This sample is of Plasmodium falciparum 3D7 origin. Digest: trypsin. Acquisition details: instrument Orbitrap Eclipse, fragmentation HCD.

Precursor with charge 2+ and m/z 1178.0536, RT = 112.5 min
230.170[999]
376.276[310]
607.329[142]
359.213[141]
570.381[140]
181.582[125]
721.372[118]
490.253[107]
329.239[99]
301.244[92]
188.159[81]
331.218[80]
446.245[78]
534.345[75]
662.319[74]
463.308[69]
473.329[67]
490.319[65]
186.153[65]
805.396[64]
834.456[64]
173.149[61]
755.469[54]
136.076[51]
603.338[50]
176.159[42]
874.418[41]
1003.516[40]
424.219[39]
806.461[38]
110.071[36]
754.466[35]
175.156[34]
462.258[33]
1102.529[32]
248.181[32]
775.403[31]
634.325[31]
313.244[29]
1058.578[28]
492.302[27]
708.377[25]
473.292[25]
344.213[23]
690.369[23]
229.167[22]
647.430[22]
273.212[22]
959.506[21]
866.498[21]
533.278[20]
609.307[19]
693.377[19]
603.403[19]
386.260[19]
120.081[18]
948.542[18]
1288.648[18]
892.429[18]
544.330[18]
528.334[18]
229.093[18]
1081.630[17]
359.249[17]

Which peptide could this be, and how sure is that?
#1 [TMT6plex]-VYDNIIQS[Phospho]DS[Phospho]NNLNK[TMT6plex] (prob. 0.99)

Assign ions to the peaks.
{"Y immonium": 136.076, "cleaved tag": 230.170, "a1": 301.244, "b1": 329.239, "y1-NH3": 359.249, "y1": 376.276, "y2-NH3": 473.292, "y2": 490.319, "b2": 492.302, "y3": 603.403, "b3": 607.329, "a4": 693.377, "b4": 721.372, "a5": 806.461, "b5": 834.456, "b7-NH3": 1058.578}

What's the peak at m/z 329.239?
That's b1 at m/z 329.239, in other words the first residue (V), charge 1+.